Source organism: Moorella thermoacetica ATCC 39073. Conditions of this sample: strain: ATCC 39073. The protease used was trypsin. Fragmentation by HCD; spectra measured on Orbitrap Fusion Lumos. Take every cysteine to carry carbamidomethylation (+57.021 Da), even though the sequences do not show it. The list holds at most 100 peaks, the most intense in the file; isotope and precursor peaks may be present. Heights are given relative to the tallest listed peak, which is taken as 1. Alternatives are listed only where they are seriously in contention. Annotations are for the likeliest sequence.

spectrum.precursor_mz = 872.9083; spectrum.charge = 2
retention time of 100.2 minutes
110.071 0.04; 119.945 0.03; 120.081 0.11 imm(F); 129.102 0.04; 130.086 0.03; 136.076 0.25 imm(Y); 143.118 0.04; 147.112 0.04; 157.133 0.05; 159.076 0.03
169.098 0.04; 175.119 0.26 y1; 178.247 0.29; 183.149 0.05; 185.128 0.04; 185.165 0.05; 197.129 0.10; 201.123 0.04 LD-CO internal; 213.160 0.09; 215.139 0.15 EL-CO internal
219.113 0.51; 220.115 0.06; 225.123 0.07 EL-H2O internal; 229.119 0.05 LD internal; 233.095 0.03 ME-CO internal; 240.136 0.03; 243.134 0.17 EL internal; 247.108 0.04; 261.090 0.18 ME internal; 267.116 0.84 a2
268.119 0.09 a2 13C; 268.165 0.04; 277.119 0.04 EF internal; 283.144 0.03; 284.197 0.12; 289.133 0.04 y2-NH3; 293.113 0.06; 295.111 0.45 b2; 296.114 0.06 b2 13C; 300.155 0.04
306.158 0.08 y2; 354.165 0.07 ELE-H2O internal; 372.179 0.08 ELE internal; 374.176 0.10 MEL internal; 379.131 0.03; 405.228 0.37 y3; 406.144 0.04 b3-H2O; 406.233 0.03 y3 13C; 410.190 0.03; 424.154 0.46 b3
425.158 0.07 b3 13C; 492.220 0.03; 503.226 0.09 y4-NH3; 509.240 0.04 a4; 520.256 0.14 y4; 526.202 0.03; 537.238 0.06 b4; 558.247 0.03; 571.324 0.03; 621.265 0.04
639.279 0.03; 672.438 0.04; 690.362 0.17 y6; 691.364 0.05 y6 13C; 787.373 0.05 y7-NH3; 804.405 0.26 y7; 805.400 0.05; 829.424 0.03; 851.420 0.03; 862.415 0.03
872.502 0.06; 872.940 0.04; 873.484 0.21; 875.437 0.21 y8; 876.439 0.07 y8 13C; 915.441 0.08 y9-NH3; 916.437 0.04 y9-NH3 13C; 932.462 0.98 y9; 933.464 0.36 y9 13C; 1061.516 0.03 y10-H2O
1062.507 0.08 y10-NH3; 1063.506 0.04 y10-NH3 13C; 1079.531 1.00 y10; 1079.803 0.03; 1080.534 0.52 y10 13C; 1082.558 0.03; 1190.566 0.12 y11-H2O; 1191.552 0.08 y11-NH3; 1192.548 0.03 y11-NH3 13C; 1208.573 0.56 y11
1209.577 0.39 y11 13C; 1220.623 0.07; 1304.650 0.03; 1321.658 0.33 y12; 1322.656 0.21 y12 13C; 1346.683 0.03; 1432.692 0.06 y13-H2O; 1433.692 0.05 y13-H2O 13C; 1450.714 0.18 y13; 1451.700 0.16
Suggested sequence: YMELEFGANGLDVMR (99%)
Molecular formula: C76H117N19O24S2
Calculated mass: 1743.7960 Da
Mass error: +3.4 ppm
Intensity explained: 78%
Bonds covered: 12 of 14